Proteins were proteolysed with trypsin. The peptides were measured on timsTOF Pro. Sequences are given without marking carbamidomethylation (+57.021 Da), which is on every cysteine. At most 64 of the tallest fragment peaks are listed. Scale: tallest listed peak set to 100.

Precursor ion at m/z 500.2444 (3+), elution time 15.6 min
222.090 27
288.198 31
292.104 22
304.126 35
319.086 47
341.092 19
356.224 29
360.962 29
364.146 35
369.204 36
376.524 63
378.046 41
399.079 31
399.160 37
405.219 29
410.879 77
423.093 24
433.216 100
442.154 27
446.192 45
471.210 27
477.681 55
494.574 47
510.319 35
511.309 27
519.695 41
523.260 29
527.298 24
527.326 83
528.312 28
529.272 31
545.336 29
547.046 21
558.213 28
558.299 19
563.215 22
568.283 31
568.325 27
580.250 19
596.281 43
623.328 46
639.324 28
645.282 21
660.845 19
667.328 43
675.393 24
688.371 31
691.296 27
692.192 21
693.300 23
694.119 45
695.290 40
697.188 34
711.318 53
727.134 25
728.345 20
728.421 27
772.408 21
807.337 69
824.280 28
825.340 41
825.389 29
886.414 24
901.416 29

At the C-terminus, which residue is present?
Lysine (K)

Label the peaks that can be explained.
545.336 is y4, 433.216 is b3, 596.281 is b4, 711.318 is b5, 825.340 is b6, 527.326 is y4-H2O, 528.312 is y4-NH3, 886.414 is y7-NH3, 667.328 is y10-H2O^2, 693.300 is b5-H2O, 807.337 is b6-H2O, 405.219 is a3, 568.283 is a4, 494.574 is precursor-NH3^3

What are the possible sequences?
  FREYDNEELRK (confidence 0.98)